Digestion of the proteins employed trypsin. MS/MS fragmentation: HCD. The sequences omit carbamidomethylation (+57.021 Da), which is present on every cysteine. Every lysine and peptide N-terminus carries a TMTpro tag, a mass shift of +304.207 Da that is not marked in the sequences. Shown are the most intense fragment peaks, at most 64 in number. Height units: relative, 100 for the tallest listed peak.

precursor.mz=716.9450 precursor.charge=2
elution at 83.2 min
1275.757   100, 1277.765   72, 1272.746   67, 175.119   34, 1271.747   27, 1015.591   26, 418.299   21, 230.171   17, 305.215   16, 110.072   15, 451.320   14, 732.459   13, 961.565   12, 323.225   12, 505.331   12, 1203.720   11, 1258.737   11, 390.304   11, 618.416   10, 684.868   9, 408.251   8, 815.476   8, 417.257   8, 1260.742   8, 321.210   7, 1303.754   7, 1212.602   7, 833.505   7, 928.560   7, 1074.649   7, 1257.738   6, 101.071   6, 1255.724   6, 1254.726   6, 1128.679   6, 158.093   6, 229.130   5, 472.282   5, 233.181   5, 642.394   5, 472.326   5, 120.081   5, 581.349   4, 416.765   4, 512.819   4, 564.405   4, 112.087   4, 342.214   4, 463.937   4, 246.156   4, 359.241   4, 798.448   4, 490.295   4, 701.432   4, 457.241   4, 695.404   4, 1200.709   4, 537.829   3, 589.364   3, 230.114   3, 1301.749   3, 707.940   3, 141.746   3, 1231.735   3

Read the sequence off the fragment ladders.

The precursor appears at m/z 716.9450 with charge 2+; its neutral mass is 1431.875 Da.

Here is the y series, read from the C-terminus and starting from water plus a proton (19.018):
y1 175.119: +156.101 = R
y2 246.156: +71.037 = A
y3 359.241: +113.085 = L/I
y4 472.326: +113.085 = L/I
y6 701.432: +229.106 = a gap, perhaps Q + T
y7 815.476: +114.044 = N
y8 928.560: +113.084 = L/I
y9 1015.591: +87.031 = S
The gap from the last y ion to the whole peptide (MH+) is 417.29, which corresponds to L/I with the terminal +304.21

b series from the N-terminal end, starting value H+ (1.007):
b1 418.299: +417.292 = L/I with the terminal +304.21
b2 505.331: +87.032 = S
b3 618.416: +113.085 = L/I
b4 732.459: +114.043 = N
b5 833.505: +101.046 = T
b6 961.565: +128.060 = Q
b7 1074.649: +113.084 = L/I
Gap between the last b ion and the whole peptide (MH+, less water): 340.22 = a gap, not read here

The matched peptide reads LSINTQLLAR and has a calculated mass of 1431.873 Da. These steps cannot tell L from I.

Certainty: 0.99
Interpreted peaks: y_1 = 175.12, y_9 = 1015.59, b_1 = 418.30, tag ion = 305.22, b_4 = 732.46, b_6 = 961.57, b_2 = 505.33, a_1 = 390.30, b_3 = 618.42, y_7 = 815.48, b_5 = 833.51, y_8 = 928.56, b_7 = 1074.65, imm. Q = 101.07, y_1-17 = 158.09, y_2-17 = 229.13, y_4 = 472.33, imm. R-17 = 112.09, y_3-17 = 342.21, y_2 = 246.16, y_3 = 359.24, y_7-17 = 798.45, y_6 = 701.43, INTQ internal = 457.24, p-18^2+ = 707.94